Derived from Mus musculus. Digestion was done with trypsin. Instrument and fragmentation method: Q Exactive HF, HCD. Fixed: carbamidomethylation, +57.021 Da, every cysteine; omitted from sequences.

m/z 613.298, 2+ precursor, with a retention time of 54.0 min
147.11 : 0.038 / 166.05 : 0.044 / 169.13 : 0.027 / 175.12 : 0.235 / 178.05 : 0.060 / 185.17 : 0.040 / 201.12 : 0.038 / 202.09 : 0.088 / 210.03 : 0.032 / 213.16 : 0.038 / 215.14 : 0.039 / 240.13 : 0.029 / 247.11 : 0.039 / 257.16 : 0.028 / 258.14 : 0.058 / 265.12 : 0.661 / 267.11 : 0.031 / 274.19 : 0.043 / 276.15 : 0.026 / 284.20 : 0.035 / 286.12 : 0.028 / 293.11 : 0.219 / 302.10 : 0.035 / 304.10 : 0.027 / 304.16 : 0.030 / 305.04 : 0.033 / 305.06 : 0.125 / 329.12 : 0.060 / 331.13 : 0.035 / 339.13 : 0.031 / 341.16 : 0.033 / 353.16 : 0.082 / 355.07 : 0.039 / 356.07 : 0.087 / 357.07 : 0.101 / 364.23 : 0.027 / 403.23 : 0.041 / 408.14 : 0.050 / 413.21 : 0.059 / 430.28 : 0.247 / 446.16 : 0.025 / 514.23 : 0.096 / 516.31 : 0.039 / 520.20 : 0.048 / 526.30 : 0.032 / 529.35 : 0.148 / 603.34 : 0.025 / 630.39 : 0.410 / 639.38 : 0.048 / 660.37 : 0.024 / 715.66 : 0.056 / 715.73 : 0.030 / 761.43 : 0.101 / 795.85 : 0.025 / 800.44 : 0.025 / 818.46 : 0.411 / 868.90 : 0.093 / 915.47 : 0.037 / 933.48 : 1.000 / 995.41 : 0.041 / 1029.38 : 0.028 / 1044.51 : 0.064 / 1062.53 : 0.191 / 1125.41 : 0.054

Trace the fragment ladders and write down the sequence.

The 2+ precursor at m/z 613.298 corresponds to a neutral mass of 1224.581 Da.

Here is the y series, read from the C-terminus and starting from water plus a proton (19.018):
y1 175.12: +156.10 = R
y2 274.19: +99.07 = V
y? 430.28: +156.09 = possibly R, or G + V
y? 529.35: +99.07 = V
y? 630.39: +101.04 = T
y? 761.43: +131.04 = M
y? 818.46: +57.03 = G
y? 933.48: +115.02 = D
y? 1062.53: +129.05 = E
From the last y ion to the whole peptide (MH+): 163.06 = Y

Take a proton (1.007) as the start and read the b series from the N-terminus:
b2 293.11: +292.10 = possibly E + Y
b3 408.14: +115.03 = D

Together the steps give YEDGMTV(156.09 Da)VR, with each open stretch written as its mass.

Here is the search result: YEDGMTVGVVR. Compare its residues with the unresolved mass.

Gap 156.09 -> GV (156.090)
The peptide's calculated mass is 1224.581 Da.

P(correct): 0.99
Labelled peaks: {"y1": 175.12, "int. TV": 201.12, "int. TVG-H2O": 240.13, "y2-NH3": 257.16, "int. TVG": 258.14, "a2": 265.12, "y2": 274.19, "b2": 293.11, "int. EDG": 302.10, "int. DGM": 304.10, "b3": 408.14, "y4": 430.28, "y5": 529.35, "y6": 630.39, "y7": 761.43, "y8-H2O": 800.44, "y8": 818.46, "y9-H2O": 915.47, "y9": 933.48, "y10-H2O": 1044.51, "y10": 1062.53}